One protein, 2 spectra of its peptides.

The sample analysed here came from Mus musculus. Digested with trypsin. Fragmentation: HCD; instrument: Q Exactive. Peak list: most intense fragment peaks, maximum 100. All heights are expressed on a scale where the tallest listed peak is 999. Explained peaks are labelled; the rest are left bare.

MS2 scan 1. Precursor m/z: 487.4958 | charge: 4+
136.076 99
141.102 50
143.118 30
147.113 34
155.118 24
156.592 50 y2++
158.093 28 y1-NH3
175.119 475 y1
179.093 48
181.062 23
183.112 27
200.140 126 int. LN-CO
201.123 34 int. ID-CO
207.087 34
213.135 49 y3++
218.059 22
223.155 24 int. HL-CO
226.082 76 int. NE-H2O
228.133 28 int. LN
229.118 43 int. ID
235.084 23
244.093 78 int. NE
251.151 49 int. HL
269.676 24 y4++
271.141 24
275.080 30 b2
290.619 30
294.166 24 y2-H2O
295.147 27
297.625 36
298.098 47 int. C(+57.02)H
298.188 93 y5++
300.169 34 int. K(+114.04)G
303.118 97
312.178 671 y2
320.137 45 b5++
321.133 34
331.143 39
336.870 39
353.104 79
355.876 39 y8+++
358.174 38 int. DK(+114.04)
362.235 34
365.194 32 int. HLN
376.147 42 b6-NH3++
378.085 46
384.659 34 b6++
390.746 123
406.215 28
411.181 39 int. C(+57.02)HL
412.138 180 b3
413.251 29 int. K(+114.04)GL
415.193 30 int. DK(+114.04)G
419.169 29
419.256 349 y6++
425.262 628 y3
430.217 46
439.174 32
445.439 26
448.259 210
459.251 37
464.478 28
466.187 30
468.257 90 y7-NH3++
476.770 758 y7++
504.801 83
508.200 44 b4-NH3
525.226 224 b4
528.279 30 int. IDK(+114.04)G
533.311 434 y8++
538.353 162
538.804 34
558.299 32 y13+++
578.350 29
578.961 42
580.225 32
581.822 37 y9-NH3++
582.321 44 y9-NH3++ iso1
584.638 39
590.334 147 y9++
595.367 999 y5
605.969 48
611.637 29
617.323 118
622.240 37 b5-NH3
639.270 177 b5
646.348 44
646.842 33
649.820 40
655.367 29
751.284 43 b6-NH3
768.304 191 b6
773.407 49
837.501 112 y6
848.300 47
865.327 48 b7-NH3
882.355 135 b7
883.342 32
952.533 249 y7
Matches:
#1 NC(+57.02)HLNENIDK(+114.04)GLLHR 99%

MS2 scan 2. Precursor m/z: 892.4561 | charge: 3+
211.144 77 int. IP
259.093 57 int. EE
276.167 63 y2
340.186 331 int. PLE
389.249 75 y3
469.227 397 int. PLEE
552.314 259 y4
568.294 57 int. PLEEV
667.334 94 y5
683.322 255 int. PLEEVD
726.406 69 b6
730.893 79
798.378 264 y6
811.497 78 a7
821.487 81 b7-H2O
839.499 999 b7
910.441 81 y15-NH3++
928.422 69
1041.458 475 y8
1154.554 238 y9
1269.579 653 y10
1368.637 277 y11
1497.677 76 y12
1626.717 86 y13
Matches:
#1 LK(+114.04)AELGIPLEEVDLNEMDYLTR 99%

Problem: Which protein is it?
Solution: Isopentenyl-diphosphate Delta-isomerase 1 (Idi1, P58044).

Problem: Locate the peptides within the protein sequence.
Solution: NCHLNENIDKGLLHR (38-52), LKAELGIPLEEVDLNEMDYLTR (112-133).

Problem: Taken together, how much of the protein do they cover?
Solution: The protein has 227 residues and they cover 37 of them (16%).